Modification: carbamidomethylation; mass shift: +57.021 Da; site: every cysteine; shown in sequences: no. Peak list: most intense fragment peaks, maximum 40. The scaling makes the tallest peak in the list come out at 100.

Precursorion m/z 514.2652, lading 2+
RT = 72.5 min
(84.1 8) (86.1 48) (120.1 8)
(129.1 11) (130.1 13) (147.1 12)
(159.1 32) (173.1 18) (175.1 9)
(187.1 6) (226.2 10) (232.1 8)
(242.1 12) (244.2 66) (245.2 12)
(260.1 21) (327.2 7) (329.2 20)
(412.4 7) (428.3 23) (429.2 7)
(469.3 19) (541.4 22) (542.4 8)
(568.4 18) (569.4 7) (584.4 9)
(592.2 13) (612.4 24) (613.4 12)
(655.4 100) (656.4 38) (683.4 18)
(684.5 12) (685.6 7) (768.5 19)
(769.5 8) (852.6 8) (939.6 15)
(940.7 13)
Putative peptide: DGSISVFFR
Assignment confidence: confident, 99%
Modifications: none; Formula: C47H70N12O14; Precursor error: +2.3 ppm; Bond coverage: 6 of 8; Species: Toxoplasma gondii
Peak labels:
86.1,L/I immonium
120.1,F immonium
173.1,b2
175.1,y1
232.1,a3
242.1,b3-H2O
260.1,b3
428.3,y7(2+)
469.3,y3
541.4,b6-H2O
542.4,b6-H2O 13C
568.4,y4
569.4,y4 13C
655.4,y5
656.4,y5 13C
768.5,y6
769.5,y6 13C

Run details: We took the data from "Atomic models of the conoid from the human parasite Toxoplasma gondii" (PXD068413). Sample: Toxoplasma gondii. The proteins had been digested by trypsin. Spectra were acquired on Orbitrap Eclipse. Expect fragment mass errors of up to 0.5 m/z.